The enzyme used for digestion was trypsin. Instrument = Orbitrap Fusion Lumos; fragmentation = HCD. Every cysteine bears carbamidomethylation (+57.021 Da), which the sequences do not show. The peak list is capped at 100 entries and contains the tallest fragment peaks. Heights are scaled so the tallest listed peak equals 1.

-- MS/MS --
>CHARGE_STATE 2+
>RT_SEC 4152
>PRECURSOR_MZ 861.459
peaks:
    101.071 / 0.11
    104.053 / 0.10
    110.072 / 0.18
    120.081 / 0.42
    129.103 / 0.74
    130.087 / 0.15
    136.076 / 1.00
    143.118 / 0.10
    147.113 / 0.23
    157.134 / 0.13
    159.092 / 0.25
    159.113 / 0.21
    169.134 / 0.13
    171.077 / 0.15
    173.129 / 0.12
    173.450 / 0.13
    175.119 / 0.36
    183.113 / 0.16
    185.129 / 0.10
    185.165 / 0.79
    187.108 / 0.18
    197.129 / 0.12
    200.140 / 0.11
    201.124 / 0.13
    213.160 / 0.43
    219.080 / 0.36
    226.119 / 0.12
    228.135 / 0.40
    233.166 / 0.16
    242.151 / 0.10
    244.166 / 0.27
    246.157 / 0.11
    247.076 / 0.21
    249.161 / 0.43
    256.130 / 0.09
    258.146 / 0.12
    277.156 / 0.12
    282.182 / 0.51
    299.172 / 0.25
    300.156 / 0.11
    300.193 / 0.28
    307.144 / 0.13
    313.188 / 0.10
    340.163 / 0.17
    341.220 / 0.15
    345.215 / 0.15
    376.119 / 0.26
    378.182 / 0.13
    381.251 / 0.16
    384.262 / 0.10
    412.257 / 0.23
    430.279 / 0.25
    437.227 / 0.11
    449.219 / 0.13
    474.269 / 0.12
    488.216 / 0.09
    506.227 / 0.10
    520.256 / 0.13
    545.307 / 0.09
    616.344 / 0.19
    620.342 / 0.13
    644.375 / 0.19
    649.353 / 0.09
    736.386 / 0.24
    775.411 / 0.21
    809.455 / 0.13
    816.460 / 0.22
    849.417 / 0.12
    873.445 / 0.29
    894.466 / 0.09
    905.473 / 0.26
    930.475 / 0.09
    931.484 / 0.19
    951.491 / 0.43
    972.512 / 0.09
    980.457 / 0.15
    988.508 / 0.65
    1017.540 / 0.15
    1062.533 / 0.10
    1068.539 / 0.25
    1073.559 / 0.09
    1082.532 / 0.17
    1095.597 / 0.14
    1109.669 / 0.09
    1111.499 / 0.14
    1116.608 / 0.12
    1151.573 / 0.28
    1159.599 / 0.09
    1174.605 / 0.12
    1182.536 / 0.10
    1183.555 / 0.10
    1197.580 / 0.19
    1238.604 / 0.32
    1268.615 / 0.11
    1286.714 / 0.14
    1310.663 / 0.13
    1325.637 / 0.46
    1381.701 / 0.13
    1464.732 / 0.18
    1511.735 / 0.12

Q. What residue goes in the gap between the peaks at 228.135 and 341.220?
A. The gap equals 113.085 and corresponds to leucine or isoleucine (L/I), which has a residue mass of 113.084.

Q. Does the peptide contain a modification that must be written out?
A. No, nothing to report.

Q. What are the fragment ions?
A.
147.113  y1
244.166  y2
345.215  y3
620.342  y6
905.473  y9
1068.539  y10
1197.580  y11
1310.663  y12
1381.701  y13
228.135  b3
341.220  b4
412.257  b5
1159.599  b12
129.103  y1-H2O
130.087  y1-NH3
545.307  y5-H2O
101.071  a2
200.140  a3
384.262  a5
120.081  immonium F
136.076  immonium Y

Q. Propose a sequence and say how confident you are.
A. GAVIALEYGVEGFATPK
Confidence: very strong, 99%